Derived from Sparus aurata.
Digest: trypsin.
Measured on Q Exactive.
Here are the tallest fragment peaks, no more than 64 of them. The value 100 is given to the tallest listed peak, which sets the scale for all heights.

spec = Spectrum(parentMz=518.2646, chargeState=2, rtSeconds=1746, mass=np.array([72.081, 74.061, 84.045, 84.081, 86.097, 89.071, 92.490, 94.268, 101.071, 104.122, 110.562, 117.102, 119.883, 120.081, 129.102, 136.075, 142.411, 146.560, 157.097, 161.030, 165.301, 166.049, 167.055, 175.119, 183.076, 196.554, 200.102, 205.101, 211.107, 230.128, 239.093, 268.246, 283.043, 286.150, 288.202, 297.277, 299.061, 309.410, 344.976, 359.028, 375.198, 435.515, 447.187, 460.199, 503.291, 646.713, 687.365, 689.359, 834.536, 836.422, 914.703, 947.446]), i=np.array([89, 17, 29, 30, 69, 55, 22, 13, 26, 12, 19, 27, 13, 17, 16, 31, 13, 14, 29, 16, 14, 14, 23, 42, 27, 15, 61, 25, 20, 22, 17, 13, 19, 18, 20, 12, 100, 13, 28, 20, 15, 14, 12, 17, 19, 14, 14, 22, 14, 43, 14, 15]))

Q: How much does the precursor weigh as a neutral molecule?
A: 1034.515 Da, the result of (m/z minus 1.00728) times 2.

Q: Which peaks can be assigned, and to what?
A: y1 +R (175.12), y4 +TVQ (503.29), y6 +AD (689.36), y7 +F (836.42), b2 +AQ (200.10), y2-NH3 (286.15), y8-NH3 (947.45), b2-NH3 (183.08), immonium V (72.08), immonium T (74.06), immonium Q-NH3 (84.05), immonium Q (101.07), immonium F (120.08)

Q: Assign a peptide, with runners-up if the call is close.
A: AQFADTVQR
Posterior probability: 0.98

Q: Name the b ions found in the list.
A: b2.

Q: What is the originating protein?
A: E3 UFM1-protein ligase 1 (UFL1, A0A671U920), residues 18 to 26.

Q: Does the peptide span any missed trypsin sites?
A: None.